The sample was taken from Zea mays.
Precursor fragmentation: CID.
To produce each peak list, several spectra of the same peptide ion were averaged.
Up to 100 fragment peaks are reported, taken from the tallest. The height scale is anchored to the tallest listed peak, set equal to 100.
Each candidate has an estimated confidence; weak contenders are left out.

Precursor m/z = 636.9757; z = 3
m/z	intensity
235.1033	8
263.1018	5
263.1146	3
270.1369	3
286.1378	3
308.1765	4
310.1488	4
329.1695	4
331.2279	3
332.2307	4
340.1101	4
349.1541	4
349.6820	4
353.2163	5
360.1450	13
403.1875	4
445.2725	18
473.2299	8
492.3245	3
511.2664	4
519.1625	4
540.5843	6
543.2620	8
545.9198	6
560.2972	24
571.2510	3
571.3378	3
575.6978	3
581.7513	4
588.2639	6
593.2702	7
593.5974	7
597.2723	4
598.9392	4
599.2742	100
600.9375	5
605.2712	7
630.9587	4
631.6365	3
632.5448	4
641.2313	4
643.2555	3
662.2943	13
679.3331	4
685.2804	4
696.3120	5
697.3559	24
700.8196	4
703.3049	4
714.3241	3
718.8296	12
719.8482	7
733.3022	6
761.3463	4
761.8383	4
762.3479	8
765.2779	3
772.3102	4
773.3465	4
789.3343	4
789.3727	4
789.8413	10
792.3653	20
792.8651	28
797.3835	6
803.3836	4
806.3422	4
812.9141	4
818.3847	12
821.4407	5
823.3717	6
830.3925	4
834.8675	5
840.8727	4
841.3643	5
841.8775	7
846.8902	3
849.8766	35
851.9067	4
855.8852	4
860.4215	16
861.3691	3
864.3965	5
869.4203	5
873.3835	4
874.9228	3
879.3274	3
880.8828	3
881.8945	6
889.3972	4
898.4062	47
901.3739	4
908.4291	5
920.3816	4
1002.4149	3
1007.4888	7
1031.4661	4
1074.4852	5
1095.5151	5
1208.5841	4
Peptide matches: {"IPDFLDNSFYHN[+0.9840]NLAK": 0.90, "IPDFLDNSFYHNN[+0.9840]LAK": 0.10}
Mods: deamidation on N12
Elemental formula: C88H125N21O27
Intensity explained: 58%
Bonds covered: 13 of 15
Peaks accounted for (first sequence): 331.2279 -> y_3+ | 445.2725 -> y_4+ | 560.2972 -> y_5+ | 697.3559 -> y_6+ | 860.4215 -> y_7+ | 1007.4888 -> y_8+ | 1208.5841 -> y_10+ | 662.2943 -> y_11++ | 718.8296 -> y_12++ | 792.3653 -> y_13++ | 849.8766 -> y_14++ | 898.4062 -> y_15++ | 599.2742 -> y_15+++ | 473.2299 -> b_4+ | 789.8413 -> b_13++ | 881.8945 -> b_15++ | 543.2620 -> y_5-NH3+ | 840.8727 -> y_14-H2O++ | 841.3643 -> y_14-NH3++ | 889.3972 -> y_15-H2O++ | 797.3835 -> b_7-H2O+ | 1031.4661 -> b_9-H2O+ | 873.3835 -> b_15-NH3++ | 630.9587 -> precursor-H2O+++ | 360.1450 -> int PDF | 588.2639 -> int PDFLD | 792.8651 -> y_13++ M+1 | 841.8775 -> y_14-NH3++ M+1